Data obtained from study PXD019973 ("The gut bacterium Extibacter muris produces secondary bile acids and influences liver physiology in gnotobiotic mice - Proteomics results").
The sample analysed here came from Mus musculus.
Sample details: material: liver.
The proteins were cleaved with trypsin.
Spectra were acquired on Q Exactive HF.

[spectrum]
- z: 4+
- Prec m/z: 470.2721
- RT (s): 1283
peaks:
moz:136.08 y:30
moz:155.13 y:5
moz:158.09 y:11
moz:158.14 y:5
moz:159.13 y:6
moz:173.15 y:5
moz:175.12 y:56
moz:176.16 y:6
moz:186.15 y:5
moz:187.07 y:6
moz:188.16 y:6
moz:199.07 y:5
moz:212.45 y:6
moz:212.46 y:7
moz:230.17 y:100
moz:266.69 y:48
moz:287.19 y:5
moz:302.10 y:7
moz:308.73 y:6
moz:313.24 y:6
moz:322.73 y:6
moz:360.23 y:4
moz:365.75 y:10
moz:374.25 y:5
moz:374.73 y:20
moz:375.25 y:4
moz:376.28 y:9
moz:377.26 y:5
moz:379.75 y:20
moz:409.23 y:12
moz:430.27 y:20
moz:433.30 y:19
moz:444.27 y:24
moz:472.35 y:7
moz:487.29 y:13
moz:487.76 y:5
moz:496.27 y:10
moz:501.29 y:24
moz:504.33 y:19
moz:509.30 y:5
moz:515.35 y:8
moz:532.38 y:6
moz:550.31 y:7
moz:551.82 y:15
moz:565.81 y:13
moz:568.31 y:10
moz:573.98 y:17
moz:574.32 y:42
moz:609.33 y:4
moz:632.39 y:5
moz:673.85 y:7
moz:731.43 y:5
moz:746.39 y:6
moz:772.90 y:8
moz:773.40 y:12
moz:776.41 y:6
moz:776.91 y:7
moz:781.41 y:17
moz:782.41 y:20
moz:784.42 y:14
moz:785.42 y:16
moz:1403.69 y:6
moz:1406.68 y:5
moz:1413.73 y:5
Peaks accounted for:
158.09 → y1-NH3
175.12 → y1
230.17 → intact tag
266.69 → y2++
287.19 → b1
322.73 → b2++
374.73 → y4++
379.75 → b3++
444.27 → b4++
487.76 → y6-NH3++
496.27 → y6++
501.29 → b5++
515.35 → y2-NH3
532.38 → y2
565.81 → b6++
609.33 → b7++
673.85 → b8++
731.43 → y4-NH3
Putative peptide: [+229.1629]-GK[+229.1629]NENESEK[+229.1629]R (0.99)
Modifications: a TMT 6/10/11-plex tag on the N-terminus, a TMT 6/10/11-plex tag on K2 and a TMT 6/10/11-plex tag on K9
Elemental formula: C70[13C]12H139N20[15N]3O26
Calculated mass: 1877.0575 Da
Mass error: +0.9 ppm
Bonds covered: 9 of 9
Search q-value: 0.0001
Observed mass: 1877.059 Da
Residues the ladder does not order: none